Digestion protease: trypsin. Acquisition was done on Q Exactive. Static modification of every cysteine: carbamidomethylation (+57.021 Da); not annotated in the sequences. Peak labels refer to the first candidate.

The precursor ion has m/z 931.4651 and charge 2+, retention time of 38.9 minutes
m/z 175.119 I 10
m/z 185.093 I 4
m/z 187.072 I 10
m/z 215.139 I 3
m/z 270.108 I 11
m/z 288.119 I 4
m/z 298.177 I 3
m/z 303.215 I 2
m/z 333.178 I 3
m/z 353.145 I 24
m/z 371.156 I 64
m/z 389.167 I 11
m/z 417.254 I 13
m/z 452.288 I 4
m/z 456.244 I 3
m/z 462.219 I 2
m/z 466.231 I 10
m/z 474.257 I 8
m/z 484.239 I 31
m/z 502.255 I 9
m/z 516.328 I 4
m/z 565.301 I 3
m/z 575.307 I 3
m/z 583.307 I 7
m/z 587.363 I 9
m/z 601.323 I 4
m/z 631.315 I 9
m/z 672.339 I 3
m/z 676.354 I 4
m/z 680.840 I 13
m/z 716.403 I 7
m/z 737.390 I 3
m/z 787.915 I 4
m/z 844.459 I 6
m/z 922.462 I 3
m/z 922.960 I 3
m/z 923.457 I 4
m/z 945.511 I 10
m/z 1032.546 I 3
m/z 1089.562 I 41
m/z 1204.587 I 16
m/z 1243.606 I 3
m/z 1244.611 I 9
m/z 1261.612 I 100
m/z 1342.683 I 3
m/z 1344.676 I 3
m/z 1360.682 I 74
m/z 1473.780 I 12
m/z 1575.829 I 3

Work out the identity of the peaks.
y1	175.119
b2	187.072
TI internal	215.139
b3-H2O	270.108
b3	288.119
y2	303.215
b4-H2O	371.156
b4	389.167
y3	417.254
a5	474.257
b5-H2O	484.239
b5	502.255
y4	516.328
b6-H2O	583.307
y5	587.363
b6	601.323
y12^2+	631.315
y13-NH3^2+	672.339
y13^2+	680.840
y6	716.403
y14^2+	737.390
y15^2+	787.915
y7	844.459
parent-H2O^2+	922.462
parent-NH3^2+	922.960
parent-NH3^2+ 13C	923.457
y8	945.511
y9	1032.546
y10	1089.562
y11	1204.587
y12-H2O	1243.606
y12-NH3	1244.611
y12	1261.612
y13-H2O	1342.683
y13	1360.682
y14	1473.780

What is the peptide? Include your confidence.
DATTIVGDGSTQEAVNKR (prob. 0.99)

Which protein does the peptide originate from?
RuBisCO large subunit-binding protein subunit beta, chloroplastic (LOC101253117, A0A3Q7ECG0), residues 381 to 398.

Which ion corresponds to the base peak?
Ion: y12. m/z: 1261.612. Corresponds to the last 12 residues (GDGSTQEAVNKR), charge 1+.

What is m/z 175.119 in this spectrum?
m/z 175.119 represents y1, namely the last residue (R), charge 1+.